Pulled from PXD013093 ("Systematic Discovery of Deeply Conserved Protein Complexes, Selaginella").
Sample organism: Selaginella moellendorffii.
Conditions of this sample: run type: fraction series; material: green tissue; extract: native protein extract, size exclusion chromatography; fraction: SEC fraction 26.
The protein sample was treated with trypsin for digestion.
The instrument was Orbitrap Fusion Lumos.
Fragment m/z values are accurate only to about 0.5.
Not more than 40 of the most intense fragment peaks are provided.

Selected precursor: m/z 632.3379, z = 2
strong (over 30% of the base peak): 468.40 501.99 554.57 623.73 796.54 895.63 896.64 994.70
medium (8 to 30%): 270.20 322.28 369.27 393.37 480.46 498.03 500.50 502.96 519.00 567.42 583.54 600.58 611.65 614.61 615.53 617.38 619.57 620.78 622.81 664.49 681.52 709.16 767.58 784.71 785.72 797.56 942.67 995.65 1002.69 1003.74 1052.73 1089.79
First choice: GVIVVDNSSAFR (near certain, 99%)
Modified residues: none
Elemental formula: C55H90N16O18
Monoisotopic mass: 1262.6619 Da
Matched intensity: 66%
Bond coverage: 9 of 11
Measured neutral mass: 1262.661 Da
Ion assignments:
322.28,y2
393.37,y3
480.46,y4
567.42,y5
681.52,y6
796.54,y7
895.63,y8
994.70,y9
498.03,y9²⁺
554.57,y10²⁺
468.40,b5
583.54,b6
784.71,b8
942.67,b10
664.49,y6-NH3
767.58,b8-NH3
1089.79,b11 or y10-H2O
623.73,p-H2O²⁺
797.56,y7 isotope
896.64,y8 isotope
995.65,y9 isotope